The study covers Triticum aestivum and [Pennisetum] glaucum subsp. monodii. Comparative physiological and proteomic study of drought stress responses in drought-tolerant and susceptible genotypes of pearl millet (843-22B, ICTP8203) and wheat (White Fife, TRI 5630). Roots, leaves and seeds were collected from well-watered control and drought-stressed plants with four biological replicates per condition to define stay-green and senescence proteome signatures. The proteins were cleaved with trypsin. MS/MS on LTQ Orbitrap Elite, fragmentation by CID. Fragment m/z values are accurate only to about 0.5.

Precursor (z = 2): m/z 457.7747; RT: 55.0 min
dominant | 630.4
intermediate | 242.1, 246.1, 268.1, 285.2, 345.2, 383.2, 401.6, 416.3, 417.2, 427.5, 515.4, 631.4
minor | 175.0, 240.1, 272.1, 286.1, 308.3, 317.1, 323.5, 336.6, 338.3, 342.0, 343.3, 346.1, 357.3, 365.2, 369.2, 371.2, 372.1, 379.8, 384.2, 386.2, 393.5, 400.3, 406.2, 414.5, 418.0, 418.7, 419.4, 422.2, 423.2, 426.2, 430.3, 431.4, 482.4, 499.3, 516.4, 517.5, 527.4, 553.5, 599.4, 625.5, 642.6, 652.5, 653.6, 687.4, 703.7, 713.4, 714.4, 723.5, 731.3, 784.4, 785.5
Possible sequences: {"LK[+43.0058]DVAVAR": "85%"}
Modified residues: carbamylation on K2
Formula: C39H71N13O12
Precursor error: +0.4 ppm
Observed mass: 913.535 Da
Stretches of unproven order: A7-R8
Fragment matches:
y6	630.4
y4	416.3
y6 M+1	631.4
y5	515.4
y7^2	401.6
b2-17	268.1
b2	285.2
y3	345.2
b3-17	383.2
y2	246.1
y4 M+1	417.2
b3	400.3
y7-17	784.4
y5 M+1	516.4
b4	499.3
y7-17 M+1	785.5
b6-17	652.5